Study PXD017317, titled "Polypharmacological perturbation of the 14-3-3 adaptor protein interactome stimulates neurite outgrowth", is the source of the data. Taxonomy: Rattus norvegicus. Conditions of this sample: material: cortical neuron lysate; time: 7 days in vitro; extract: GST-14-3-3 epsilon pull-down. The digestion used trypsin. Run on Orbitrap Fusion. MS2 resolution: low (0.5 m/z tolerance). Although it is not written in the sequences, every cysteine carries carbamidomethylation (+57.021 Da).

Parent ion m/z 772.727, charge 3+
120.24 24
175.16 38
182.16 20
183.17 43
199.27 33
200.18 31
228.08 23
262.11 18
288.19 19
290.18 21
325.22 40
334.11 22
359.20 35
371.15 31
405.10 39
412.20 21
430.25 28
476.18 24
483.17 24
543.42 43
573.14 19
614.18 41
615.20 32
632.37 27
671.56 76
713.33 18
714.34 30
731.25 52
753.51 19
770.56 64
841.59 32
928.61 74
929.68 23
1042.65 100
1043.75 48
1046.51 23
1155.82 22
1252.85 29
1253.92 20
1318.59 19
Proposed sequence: QVCEDVFADPLNSAVQLAALR
Confidence: 99%
Other possibilities: nothing close
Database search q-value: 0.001
Protein match: Armadillo repeat-containing protein 10 (Armc10, B1WBW4)
Protein positions: 144-164
Neutral mass: 2315.159 Da
Order not fixed by the main ion series: Q1-V2, C3-D5, F7-D9
Annotation:
120.24 24 imm F
175.16 38 y(1)
182.16 20 none
183.17 43 none
199.27 33 none
200.18 31 none
228.08 23 b(2)
262.11 18 none
288.19 19 y(2)
290.18 21 none
325.22 40 none
334.11 22 none
359.20 35 y(3)
371.15 31 b(3)-17
405.10 39 none
412.20 21 none
430.25 28 y(4)
476.18 24 none
483.17 24 none
543.42 43 y(5)
573.14 19 none
614.18 41 none
615.20 32 none
632.37 27 b(5)
671.56 76 y(6)
713.33 18 b(6)-18
714.34 30 b(6)-17
731.25 52 b(6)
753.51 19 y(7)-17
770.56 64 y(7)
841.59 32 y(8)
928.61 74 y(9)
929.68 23 y(9) 13C
1042.65 100 y(10)
1043.75 48 y(10) 13C
1046.51 23 b(9)-18
1155.82 22 y(11)
1252.85 29 y(12)
1253.92 20 y(12) 13C
1318.59 19 none